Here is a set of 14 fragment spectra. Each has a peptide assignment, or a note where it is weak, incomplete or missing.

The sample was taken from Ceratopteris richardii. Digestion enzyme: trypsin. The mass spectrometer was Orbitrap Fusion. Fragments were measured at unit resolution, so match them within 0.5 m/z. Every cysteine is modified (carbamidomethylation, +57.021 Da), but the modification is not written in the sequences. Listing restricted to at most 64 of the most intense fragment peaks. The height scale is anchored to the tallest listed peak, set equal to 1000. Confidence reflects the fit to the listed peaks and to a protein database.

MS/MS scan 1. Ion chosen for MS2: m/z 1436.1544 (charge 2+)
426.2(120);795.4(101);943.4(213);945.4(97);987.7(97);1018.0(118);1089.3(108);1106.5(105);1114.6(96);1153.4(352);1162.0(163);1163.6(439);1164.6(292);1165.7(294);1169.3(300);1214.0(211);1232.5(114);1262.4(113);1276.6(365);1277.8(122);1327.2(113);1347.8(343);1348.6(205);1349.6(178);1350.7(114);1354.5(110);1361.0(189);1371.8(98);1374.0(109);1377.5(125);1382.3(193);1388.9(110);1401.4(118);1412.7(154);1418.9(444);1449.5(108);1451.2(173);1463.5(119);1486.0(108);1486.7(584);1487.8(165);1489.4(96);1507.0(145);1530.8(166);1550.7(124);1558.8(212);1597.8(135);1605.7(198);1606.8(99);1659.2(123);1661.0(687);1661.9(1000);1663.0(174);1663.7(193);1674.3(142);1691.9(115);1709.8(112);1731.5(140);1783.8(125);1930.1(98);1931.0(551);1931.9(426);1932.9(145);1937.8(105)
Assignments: y4 = 426.2 | y9 = 943.4 | y10 = 1106.5 | y11 = 1163.6 | y12 = 1276.6 | y13 = 1347.8 | y14 = 1418.9 | y18 = 1931.0 | b14-NH3 = 1691.9 | y11 M+1 = 1164.6 | y12 M+1 = 1277.8 | y18 M+1 = 1931.9
Putative peptide: YWVTFDEPNDWAALGYSTSQNPPGR
Confidence in the match: very likely, 90%

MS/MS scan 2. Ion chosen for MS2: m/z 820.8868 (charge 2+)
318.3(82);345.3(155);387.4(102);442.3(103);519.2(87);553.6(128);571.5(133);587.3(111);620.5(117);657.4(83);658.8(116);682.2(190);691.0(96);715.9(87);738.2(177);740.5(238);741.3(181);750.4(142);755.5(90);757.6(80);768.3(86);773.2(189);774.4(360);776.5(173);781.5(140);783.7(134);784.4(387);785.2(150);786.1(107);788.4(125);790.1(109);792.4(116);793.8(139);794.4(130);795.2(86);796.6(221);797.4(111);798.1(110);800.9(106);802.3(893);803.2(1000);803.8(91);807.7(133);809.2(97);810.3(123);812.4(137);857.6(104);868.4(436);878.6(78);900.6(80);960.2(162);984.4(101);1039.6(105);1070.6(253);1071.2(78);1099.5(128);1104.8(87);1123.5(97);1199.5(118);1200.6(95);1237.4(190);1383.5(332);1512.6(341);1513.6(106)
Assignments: y4 = 519.2 | y5 = 682.2 | y6 = 781.5 | y7 = 868.4 | y9 = 1070.6 | y10 = 1199.5 | y12 = 1383.5 | y13 = 1512.6 | b4 = 442.3 | b5 = 571.5 | b7 = 773.2 | b11 = 1237.4 | y10 M+1 = 1200.6 | y13 M+1 = 1513.6
Putative peptide: KELAESDSVYDQEK
Confidence in the match: near certain, 99%

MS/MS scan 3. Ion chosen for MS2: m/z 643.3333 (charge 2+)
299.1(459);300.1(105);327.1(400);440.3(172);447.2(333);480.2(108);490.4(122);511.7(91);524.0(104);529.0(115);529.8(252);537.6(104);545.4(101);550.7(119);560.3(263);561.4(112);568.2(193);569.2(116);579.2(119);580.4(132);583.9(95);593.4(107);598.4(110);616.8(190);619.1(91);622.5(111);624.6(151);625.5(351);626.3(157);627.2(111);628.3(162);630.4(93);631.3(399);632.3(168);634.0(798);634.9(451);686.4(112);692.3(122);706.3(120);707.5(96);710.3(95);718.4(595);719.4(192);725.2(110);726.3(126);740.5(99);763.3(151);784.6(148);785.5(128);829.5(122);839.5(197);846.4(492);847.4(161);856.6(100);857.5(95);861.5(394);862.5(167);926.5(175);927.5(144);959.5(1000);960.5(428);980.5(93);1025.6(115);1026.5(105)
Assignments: y3 = 447.2 | y4 = 560.3 | y5 = 631.3 | y6 = 718.4 | y7 = 846.4 | y8 = 959.5 | y8++ = 480.2 | b2 = 327.1 | b3 = 440.3 | b4 = 568.2 | b6 = 726.3 | b7 = 839.5 | b8 = 1025.6 | a2 = 299.1 | prec-H2O++ = 634.0 | y4 M+1 = 561.4 | y5 M+1 = 632.3 | y6 M+1 = 719.4 | y7 M+1 = 847.4 | y8 M+1 = 960.5
Putative peptide: YYLQSALWNK
Confidence in the match: near certain, 99%

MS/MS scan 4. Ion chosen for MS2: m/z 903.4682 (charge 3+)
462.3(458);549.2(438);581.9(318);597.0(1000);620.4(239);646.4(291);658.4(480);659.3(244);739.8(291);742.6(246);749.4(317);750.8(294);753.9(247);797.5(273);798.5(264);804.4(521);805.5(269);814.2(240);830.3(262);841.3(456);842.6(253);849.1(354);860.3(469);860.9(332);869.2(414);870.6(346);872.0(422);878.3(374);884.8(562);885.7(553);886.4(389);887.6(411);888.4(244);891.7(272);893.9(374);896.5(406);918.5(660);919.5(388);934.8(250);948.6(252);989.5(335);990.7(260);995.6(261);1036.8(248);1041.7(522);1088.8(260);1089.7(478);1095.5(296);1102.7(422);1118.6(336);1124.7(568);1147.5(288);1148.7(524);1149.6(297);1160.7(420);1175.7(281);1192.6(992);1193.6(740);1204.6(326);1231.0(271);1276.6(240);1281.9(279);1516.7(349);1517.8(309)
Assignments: y7 = 797.5 | y10 = 1095.5 | y11 = 1192.6 | y11++ = 597.0 | y12++ = 646.4 | y15++ = 804.4 | y16++ = 860.3 | y17++ = 896.5 | b8 = 918.5 | b9 = 989.5 | b10 = 1102.7 | b14 = 1516.7 | y11-NH3 = 1175.7 | b8 M+1 = 919.5 | b9 M+1 = 990.7 | y11 M+1 = 1193.6 | b14 M+1 = 1517.8
Putative peptide: FQSLEEAIALNNSVPQGLSSSIFTR
Confidence in the match: very likely, 90%

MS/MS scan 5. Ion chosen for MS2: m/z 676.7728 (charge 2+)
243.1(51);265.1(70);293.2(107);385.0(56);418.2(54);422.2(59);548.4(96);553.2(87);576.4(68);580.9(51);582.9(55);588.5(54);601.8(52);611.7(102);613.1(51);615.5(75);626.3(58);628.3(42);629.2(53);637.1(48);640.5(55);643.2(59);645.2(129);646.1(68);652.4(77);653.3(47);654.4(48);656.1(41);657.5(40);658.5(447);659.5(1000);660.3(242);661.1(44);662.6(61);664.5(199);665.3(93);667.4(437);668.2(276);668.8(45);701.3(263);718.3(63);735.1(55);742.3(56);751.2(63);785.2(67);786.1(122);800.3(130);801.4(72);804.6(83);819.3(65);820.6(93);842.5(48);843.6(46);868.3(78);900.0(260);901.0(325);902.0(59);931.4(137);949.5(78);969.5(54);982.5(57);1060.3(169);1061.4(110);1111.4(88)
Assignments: y5 = 701.3 | y6 = 800.3 | y7 = 931.4 | y8 = 1060.3 | b2 = 293.2 | b3 = 422.2 | b4 = 553.2 | b5 = 652.4 | a2 = 265.1 | prec-H2O++ = 667.4 | y6 M+1 = 801.4 | y8 M+1 = 1061.4
Putative peptide: YEEMVDYM(+15.99)EK
Confidence in the match: very likely, 90%

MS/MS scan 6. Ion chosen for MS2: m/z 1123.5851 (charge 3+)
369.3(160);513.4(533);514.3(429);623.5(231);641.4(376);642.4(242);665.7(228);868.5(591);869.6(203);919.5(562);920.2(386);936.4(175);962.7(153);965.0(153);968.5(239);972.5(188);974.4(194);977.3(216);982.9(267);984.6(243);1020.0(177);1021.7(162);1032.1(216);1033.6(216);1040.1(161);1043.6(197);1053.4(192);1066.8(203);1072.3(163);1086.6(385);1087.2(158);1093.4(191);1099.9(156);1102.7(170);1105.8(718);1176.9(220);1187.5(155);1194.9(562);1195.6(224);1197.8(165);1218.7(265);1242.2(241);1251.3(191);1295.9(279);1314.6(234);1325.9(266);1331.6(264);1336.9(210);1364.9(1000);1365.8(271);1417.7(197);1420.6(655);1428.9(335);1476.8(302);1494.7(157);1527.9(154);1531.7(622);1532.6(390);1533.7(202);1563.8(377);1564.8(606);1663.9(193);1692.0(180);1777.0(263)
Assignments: y4 = 513.4 | y5 = 641.4 | y7 = 868.5 | y11 = 1336.9 | y15++ = 919.5 | y17++ = 1020.0 | y20++ = 1176.9 | y22++ = 1314.6 | b13 = 1417.7 | b14 = 1531.7 | b21++ = 1194.9 | b22++ = 1251.3 | b24++ = 1364.9 | b25++ = 1428.9 | b22-H2O++ = 1242.2 | y7 M+1 = 869.6 | b14 M+1 = 1532.6
Putative peptide: NPAISQMM(+15.99)QSILSNPQYINQLINLQPQLR
Confidence in the match: toss-up, 50%
Also possible: NPAISQM(+15.99)MQSILSNPQYINQLINLQPQLR, long shot, 35%
The fragments leave the site open.

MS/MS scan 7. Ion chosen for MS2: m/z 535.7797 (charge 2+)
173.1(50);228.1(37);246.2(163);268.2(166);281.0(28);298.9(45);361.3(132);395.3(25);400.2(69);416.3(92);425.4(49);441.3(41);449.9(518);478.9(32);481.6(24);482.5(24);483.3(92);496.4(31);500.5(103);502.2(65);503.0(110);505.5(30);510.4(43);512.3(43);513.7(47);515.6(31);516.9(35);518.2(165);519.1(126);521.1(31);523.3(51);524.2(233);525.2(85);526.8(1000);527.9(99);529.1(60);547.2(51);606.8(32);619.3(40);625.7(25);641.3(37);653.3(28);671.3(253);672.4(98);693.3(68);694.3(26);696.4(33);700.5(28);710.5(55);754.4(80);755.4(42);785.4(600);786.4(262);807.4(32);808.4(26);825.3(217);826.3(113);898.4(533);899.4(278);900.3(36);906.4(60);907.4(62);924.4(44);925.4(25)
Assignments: y2 = 246.2 | y3 = 361.3 | y4 = 524.2 | y5 = 671.3 | y6 = 785.4 | y7 = 898.4 | y7++ = 449.9 | y8++ = 500.5 | b2 = 173.1 | b4 = 400.2 | b5 = 547.2 | b6 = 710.5 | b7 = 825.3 | b8 = 924.4 | y2-H2O = 228.1 | y5-H2O = 653.3 | b3-H2O = 268.2 | b6-NH3 = 693.3 | b7-H2O = 807.4 | b8-H2O = 906.4 | b8-NH3 = 907.4 | prec-H2O++ = 526.8 | y4 M+1 = 525.2 | y5 M+1 = 672.4 | b6-NH3 M+1 = 694.3 | y6 M+1 = 786.4 | b7 M+1 = 826.3 | y7 M+1 = 899.4 | b8 M+1 = 925.4
Putative peptide: ATINFYDVK
Confidence in the match: near certain, 99%

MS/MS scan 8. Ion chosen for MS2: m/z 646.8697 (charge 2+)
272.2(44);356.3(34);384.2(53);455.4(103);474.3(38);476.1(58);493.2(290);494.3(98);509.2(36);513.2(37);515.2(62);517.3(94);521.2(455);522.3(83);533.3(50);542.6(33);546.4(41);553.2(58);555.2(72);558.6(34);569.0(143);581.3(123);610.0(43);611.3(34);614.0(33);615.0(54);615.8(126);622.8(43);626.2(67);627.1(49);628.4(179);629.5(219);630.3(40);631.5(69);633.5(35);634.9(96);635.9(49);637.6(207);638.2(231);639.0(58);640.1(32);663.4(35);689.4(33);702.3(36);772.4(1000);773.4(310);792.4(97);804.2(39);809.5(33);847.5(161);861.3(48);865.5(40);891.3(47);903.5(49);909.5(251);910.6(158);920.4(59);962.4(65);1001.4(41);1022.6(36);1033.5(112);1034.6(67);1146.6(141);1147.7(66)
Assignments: y7 = 772.4 | y8 = 909.5 | y8++ = 455.4 | y9 = 1022.6 | y10++ = 569.0 | b4 = 384.2 | b5 = 521.2 | b9 = 920.4 | b10 = 1033.5 | b10++ = 517.3 | b11 = 1146.6 | a5 = 493.2 | prec-H2O++ = 637.6 | b5 M+1 = 522.3 | y7 M+1 = 773.4 | y8 M+1 = 910.6 | b10 M+1 = 1034.6 | b11 M+1 = 1147.7
Putative peptide: GVNLHPSTNIIK
Confidence in the match: near certain, 99%

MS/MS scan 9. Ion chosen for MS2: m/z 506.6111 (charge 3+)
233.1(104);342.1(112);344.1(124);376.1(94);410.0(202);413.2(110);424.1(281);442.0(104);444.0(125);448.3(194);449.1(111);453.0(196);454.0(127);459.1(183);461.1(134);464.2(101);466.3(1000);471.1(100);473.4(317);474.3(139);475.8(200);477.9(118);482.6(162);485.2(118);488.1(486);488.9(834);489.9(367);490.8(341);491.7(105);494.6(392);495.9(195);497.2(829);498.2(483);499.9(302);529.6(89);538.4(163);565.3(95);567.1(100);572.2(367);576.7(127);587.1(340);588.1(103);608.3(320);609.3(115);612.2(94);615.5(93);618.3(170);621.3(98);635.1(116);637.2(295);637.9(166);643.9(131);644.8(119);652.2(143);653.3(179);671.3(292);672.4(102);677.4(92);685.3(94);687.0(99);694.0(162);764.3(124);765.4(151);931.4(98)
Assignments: y4 = 459.1 | y5 = 572.2 | y6 = 671.3 | y8 = 931.4 | y8++ = 466.3 | b7++ = 424.1 | b8++ = 473.4 | b5 or b10++ = 587.1 | y6 M+1 = 672.4
Putative peptide: TEDLQPYVLNVVK
Confidence in the match: very likely, 90%

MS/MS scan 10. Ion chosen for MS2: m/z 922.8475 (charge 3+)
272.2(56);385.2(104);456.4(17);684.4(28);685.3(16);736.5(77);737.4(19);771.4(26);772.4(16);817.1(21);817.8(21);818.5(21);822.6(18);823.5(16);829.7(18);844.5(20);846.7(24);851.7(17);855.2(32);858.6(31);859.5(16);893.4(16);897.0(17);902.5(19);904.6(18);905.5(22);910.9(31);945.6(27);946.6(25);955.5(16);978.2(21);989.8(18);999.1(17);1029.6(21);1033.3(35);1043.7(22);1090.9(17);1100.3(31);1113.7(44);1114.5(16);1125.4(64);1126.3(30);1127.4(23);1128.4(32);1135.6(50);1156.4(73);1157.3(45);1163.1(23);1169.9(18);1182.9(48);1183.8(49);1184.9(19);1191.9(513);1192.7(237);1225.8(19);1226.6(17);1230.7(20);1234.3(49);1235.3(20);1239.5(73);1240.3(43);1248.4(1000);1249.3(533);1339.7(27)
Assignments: y2 = 272.2 | y3 = 385.2 | y6 = 684.4 | y7 = 771.4 | y8 = 858.6 | y21++ = 1043.7 | b24++ = 1191.9 | b25++ = 1248.4 | y6 M+1 = 685.3 | y7 M+1 = 772.4 | y8 M+1 = 859.5
Putative peptide: QILKPTSSAEEAAGLVLLSSSDLAIPR
Confidence in the match: very likely, 90%

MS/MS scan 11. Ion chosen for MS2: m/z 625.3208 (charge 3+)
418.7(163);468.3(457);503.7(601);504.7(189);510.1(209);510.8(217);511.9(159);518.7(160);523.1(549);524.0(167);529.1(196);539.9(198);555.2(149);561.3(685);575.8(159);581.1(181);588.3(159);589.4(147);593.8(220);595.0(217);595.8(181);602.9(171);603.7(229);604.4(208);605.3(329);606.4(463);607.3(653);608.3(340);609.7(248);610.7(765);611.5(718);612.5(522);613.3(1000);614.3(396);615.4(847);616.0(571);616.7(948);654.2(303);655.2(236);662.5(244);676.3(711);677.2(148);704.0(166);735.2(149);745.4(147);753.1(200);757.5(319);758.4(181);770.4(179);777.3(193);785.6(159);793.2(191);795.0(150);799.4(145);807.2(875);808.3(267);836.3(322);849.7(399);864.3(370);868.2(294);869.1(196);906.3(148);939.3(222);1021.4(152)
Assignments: y4 = 523.1 | y5 = 654.2 | y6 = 753.1 | y7 = 868.2 | y8 = 939.3 | b7 = 836.3 | b7++ = 418.7 | b8++ = 468.3 | b9++ = 503.7 | b10++ = 561.3 | b11++ = 610.7 | b12++ = 676.3 | b14++ = 807.2 | b15++ = 864.3 | y4 M+1 = 524.0 | y7 M+1 = 869.1
Putative peptide: IRPNPEEVADVMYVNK
Confidence in the match: near certain, 99%

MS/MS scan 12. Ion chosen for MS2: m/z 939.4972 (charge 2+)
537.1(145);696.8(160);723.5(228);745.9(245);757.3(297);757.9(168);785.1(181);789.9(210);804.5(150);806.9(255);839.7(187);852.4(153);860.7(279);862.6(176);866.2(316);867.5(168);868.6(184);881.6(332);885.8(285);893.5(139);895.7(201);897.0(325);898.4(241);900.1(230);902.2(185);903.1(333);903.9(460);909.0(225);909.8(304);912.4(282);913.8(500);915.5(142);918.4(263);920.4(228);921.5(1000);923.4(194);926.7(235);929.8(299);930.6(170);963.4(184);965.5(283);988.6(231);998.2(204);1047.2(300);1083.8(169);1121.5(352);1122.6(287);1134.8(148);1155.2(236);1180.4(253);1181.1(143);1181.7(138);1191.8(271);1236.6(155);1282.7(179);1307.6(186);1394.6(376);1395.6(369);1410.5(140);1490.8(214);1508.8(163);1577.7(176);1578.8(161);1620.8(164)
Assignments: y7 = 723.5 | y8 = 852.4 | y9 = 965.5 | y11 = 1121.5 | y12 = 1236.6 | y13 = 1307.6 | y14 = 1394.6 | y16 = 1620.8 | b7 = 757.3 | b14 = 1490.8 | b15 = 1577.7 | y11 M+1 = 1122.6 | y14 M+1 = 1395.6 | b15 M+1 = 1578.8
Putative peptide: KELISADGVIESTFSPGK
Confidence in the match: near certain, 99%

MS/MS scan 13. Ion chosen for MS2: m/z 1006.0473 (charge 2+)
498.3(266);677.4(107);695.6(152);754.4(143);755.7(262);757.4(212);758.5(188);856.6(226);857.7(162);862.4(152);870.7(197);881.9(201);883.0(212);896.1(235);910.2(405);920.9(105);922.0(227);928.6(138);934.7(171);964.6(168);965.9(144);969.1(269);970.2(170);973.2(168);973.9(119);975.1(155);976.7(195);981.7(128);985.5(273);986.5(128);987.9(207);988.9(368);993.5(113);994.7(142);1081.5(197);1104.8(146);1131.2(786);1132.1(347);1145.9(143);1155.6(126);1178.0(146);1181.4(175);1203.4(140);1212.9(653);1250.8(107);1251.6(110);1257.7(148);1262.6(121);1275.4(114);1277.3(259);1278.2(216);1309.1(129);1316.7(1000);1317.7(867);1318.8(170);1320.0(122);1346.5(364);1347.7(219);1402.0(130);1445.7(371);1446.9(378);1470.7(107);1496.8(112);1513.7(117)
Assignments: y4 = 498.3 | y7 = 755.7 | y8 = 856.6 | y12 = 1316.7 | y13 = 1445.7 | y16++ = 883.0 | b10 = 1155.6 | b14 = 1513.7 | b6-H2O = 677.4 | y12 M+1 = 1317.7 | y13 M+1 = 1446.9
Putative peptide: VFGYVEPYSITGSLPLIR
Confidence in the match: very likely, 90%

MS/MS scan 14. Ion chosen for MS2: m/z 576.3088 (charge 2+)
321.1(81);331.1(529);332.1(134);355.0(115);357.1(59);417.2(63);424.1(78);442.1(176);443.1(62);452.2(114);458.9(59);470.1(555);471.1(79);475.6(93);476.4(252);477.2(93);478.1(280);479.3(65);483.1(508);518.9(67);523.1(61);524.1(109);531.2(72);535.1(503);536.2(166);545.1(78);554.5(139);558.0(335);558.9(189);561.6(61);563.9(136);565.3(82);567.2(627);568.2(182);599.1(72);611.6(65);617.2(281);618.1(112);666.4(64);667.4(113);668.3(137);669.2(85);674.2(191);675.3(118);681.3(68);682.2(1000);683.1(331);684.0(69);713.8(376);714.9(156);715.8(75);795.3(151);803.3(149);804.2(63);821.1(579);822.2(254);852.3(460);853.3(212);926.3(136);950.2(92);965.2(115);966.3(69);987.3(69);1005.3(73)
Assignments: y3 = 331.1 | y4 = 478.1 | y5 = 535.1 | y6 = 682.2 | y7 = 795.3 | y8 = 852.3 | y9++ = 483.1 | b4 = 357.1 | b5 = 470.1 | b6 = 617.2 | b7 = 674.2 | b10 = 1005.3 | b5-H2O = 452.2 | b6-H2O = 599.1 | b8-H2O = 803.3 | b10-H2O = 987.3 | prec-H2O++ = 567.2 | b5 M+1 = 471.1 | y4 M+1 = 479.3 | y5 M+1 = 536.2 | b6 M+1 = 618.1 | y6 M+1 = 683.1 | b8-H2O M+1 = 804.2 | y8 M+1 = 853.3
Putative peptide: ADLGLFGFPSK
Confidence in the match: near certain, 99%